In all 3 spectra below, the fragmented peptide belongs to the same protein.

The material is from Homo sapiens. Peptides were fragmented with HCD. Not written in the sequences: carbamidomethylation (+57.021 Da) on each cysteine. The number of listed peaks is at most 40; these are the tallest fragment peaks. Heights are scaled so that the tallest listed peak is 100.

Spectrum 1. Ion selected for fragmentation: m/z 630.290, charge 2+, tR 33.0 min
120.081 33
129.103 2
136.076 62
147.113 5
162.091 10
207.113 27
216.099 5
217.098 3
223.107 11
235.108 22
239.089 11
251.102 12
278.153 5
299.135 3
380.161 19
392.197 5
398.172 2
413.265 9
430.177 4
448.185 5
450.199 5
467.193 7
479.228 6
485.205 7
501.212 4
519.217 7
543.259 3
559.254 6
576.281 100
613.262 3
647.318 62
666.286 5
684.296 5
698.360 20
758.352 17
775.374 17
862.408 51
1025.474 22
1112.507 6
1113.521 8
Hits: {"FSYSQAPSNMK": "99%"}
Peaks accounted for: 147.113 y1 | 278.153 y2 | 392.197 y3 | 479.228 y4 | 576.281 y5 | 647.318 y6 | 775.374 y7 | 862.408 y8 | 1025.474 y9 | 1112.507 y10 | 235.108 b2 | 398.172 b3 | 485.205 b4 | 613.262 b5 | 684.296 b6 | 129.103 y1-H2O | 559.254 y5-NH3 | 758.352 y7-NH3 | 217.098 b2-H2O | 380.161 b3-H2O | 467.193 b4-H2O | 666.286 b6-H2O | 207.113 a2 | 216.099 int(SQ) | 223.107 int(SY-CO) | 251.102 int(SY) | 299.135 int(PSN) | 430.177 int(PSNM) | 450.199 int(YSQA) | 120.081 Imm-F | 136.076 Imm-Y

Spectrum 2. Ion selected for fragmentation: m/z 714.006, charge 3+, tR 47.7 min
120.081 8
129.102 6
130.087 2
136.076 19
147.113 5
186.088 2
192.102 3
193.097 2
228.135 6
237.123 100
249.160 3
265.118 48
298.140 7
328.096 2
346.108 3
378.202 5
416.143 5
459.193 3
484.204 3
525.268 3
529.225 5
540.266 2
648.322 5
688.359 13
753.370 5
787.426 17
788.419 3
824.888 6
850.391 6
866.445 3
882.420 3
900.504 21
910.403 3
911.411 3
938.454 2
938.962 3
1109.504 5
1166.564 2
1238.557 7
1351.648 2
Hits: {"TYINPAEIEAQFDEDEKK": "99%"}
Peaks accounted for: 147.113 y1 | 648.322 y5 | 910.403 y7 | 1109.504 y9 | 1238.557 y10 | 1351.648 y11 | 824.888 y14++ | 938.454 y16++ | 265.118 b2 | 378.202 b3 | 129.102 y1-H2O | 130.087 y1-NH3 | 237.123 a2 | 228.135 int(IN) | 298.140 int(PAE) | 540.266 int(PAEIE) | 120.081 Imm-F | 136.076 Imm-Y | 911.411 y7 isotope | 938.962 y16++ isotope

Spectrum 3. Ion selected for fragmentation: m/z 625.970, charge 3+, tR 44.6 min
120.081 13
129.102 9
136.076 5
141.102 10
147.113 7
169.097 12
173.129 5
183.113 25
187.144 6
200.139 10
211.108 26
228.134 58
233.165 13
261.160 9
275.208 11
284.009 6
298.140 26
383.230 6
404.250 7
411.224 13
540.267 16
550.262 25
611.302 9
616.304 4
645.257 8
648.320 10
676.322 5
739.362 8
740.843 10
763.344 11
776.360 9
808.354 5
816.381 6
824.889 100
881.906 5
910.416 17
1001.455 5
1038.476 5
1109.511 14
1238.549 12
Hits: {"INPAEIEAQFDEDEKK": "99%"}
Peaks accounted for: 147.113 y1 | 275.208 y2 | 404.250 y3 | 648.320 y5 | 763.344 y6 | 910.416 y7 | 1038.476 y8 | 1109.511 y9 | 1238.549 y10 | 676.322 y11++ | 740.843 y12++ | 776.360 y13++ | 824.889 y14++ | 550.262 y14+++ | 881.906 y15++ | 228.134 b2 | 129.102 y1-H2O | 816.381 y14-NH3++ | 211.108 b2-NH3 | 200.139 a2 | 141.102 int(PA-CO) | 169.097 int(PA) | 298.140 int(PAE) | 411.224 int(PAEI) | 540.267 int(PAEIE) | 611.302 int(PAEIEA) | 120.081 Imm-F

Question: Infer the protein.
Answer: Solute carrier family 15 member 1 (SLC15A1, P46059).

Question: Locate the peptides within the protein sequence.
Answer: FSYSQAPSNMK (605-615), TYINPAEIEAQFDEDEKK (671-688), INPAEIEAQFDEDEKK (673-688).

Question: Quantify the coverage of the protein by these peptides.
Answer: Sequence coverage: 29/708 residues, 4%.